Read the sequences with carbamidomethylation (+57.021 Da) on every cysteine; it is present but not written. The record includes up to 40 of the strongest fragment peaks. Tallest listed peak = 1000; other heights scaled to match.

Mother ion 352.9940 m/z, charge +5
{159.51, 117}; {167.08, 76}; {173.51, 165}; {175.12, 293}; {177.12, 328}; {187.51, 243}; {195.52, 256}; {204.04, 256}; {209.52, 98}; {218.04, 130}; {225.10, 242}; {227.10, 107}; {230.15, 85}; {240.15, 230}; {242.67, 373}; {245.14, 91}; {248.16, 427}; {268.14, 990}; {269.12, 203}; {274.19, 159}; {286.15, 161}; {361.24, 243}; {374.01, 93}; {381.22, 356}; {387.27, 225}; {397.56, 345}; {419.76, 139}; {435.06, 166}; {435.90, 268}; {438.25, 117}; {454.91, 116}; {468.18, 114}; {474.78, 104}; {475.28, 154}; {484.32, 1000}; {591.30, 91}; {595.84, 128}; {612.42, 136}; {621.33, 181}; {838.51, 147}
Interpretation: ERLGN(deam)SHQPEKPLVR - 0.85; else ERLGNSHQ(deam)PEKPLVR - 0.10
Localization is not certain.
Mods: deamidation on N5
Chemical formula: C75H125N25O24
Theoretical neutral mass: 1759.9329 Da
Error: +0.4 ppm
Explained intensity: 64%
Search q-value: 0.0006
Observed mass: 1759.934 Da
Interpreted peaks for the first candidate: 175.12 y1 | 225.10 internal SH | 227.10 internal PE | 242.67 y4++ | 268.14 b2-H2O | 269.12 b2-NH3 | 274.19 y2 | 286.15 b2 | 381.22 b3-H2O | 387.27 y3 | 397.56 y10+++ | 419.76 y7++ | 435.90 y11+++ | 438.25 b4-H2O | 454.91 y12+++ | 468.18 internal N(deam)SHQ | 474.78 y8-H2O++ | 475.28 y8-NH3++ | 484.32 y4 | 595.84 y10++ | 612.42 y5 | 838.51 y7

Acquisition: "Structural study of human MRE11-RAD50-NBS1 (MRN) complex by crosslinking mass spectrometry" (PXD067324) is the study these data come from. The sample derives from Homo sapiens. Recorded for this sample: material: purified recombinant MRN complex with ATM and DNA; strain: Expi293F (expression host); treatment: BS3 crosslinking with 80 bp dsDNA, ATP and ATM; extract: in-gel trypsin digest. For digestion, trypsin was used. The instrument in this experiment was Orbitrap Exploris 480. These are deconvoluted peaks, so an ion of higher charge, the precursor included, can appear at its 1+ m/z.